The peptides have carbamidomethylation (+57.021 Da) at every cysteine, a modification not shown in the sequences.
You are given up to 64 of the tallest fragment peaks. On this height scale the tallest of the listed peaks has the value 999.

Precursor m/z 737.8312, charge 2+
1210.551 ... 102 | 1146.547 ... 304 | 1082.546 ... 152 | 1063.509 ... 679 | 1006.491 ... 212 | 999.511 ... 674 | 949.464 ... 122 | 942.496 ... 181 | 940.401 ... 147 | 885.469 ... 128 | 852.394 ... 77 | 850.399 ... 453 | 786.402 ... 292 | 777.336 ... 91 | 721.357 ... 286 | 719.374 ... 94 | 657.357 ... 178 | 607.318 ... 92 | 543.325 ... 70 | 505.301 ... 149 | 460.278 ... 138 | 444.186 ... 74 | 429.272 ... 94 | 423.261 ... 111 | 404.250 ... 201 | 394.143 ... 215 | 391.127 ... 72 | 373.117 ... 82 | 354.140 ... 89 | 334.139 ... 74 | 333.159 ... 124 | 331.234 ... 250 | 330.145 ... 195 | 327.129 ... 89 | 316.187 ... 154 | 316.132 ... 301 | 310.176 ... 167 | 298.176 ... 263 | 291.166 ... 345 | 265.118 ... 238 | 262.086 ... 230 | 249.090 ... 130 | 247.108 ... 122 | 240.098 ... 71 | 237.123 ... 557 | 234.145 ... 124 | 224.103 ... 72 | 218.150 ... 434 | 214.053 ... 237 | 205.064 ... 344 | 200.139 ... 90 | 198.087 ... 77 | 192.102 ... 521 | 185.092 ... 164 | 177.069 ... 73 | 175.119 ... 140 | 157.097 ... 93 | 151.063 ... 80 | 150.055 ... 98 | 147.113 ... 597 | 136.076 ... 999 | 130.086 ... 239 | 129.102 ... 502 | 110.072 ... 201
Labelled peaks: 147.113 -> y1 | 218.150 -> y2 | 331.234 -> y3 | 460.278 -> y4 | 607.318 -> y5 | 721.357 -> y6 | 850.399 -> y7 | 949.464 -> y8 | 1006.491 -> y9 | 1063.509 -> y10 | 1210.551 -> y11 | 265.118 -> b2 | 129.102 -> y1-H2O | 130.086 -> y1-NH3 | 200.139 -> y2-H2O | 657.357 -> y6-CH4SO | 786.402 -> y7-CH4SO | 885.469 -> y8-CH4SO | 942.496 -> y9-CH4SO | 999.511 -> y10-CH4SO | 1146.547 -> y11-CH4SO | 247.108 -> b2-H2O | 394.143 -> b3-H2O | 237.123 -> a2 | 157.097 -> int GV | 177.069 -> int M[Oxidation]G-CO | 205.064 -> int M[Oxidation]G | 249.090 -> int TM[Oxidation] | 262.086 -> int NM[Oxidation] | 373.117 -> int ENM[Oxidation]-H2O | 391.127 -> int ENM[Oxidation] | 136.076 -> immonium Y
Best match: YTM[Oxidation]GGVENM[Oxidation]ELAK
Confidence in the match: 0.99
Mods: oxidation on M3 and oxidation on M9
Chemical formula: C61H99N15O23S2
Calculated mass: 1473.6480 Da
Precursor mass error: -0.1 ppm
Intensity explained: 65%
Cleavages seen: 11 of 12
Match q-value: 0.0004
Order not shown by the fragments: Y1-T2

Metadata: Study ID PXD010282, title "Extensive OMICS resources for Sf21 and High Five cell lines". The study covers Spodoptera frugiperda and Trichoplusia ni. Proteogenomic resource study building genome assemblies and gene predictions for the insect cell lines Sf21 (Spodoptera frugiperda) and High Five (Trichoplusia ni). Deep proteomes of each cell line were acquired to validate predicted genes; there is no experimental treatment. Sample details: strain: Sf21; material: cells; extract: tryptic peptides, high pH reversed-phase prefractionated; method: MaxQuant Andromeda peak list, HCD FTMS. Proteins were digested with trypsin. The software merged each recognised isotope cluster into one peak at charge 1.